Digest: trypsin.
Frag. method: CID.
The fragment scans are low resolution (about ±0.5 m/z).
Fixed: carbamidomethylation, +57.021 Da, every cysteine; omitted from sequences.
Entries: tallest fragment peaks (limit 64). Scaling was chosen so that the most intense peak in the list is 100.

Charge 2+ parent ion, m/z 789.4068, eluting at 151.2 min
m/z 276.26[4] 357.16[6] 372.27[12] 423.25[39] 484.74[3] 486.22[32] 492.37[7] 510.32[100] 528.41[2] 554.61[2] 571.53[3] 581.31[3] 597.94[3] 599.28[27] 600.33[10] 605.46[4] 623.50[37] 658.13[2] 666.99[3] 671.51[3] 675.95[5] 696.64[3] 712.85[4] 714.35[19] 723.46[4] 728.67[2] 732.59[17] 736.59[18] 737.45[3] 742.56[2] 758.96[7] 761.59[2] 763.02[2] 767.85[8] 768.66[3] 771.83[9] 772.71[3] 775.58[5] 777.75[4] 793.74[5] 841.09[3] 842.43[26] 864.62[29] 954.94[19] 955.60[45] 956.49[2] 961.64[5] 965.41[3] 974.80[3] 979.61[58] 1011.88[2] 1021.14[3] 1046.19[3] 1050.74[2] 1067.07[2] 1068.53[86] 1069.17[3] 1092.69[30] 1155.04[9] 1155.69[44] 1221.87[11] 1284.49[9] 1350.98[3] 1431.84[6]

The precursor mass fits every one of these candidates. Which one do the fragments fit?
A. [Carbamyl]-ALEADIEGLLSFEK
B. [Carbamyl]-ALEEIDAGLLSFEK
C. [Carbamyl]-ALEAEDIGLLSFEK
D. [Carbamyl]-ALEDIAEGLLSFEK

Answer: B

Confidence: probable
Annotation: 276.26 -> y2; 357.16 -> b3; 423.25 -> y3; 486.22 -> b4; 492.37 -> y4-H2O; 510.32 -> y4; 571.53 -> a5; 581.31 -> b5-H2O; 599.28 -> b5; 600.33 -> b5 13C; 605.46 -> y5-H2O; 623.50 -> y5; 675.95 -> y12++; 714.35 -> b6; 732.59 -> y13++; 736.59 -> y6; 737.45 -> y6 13C; 775.58 -> y7-H2O; 842.43 -> b8; 864.62 -> y8; 955.60 -> b9; 956.49 -> b9 13C; 961.64 -> y9-H2O; 979.61 -> y9; 1050.74 -> b10-H2O; 1068.53 -> b10; 1092.69 -> y10; 1155.69 -> b11; 1221.87 -> y11; 1431.84 -> b13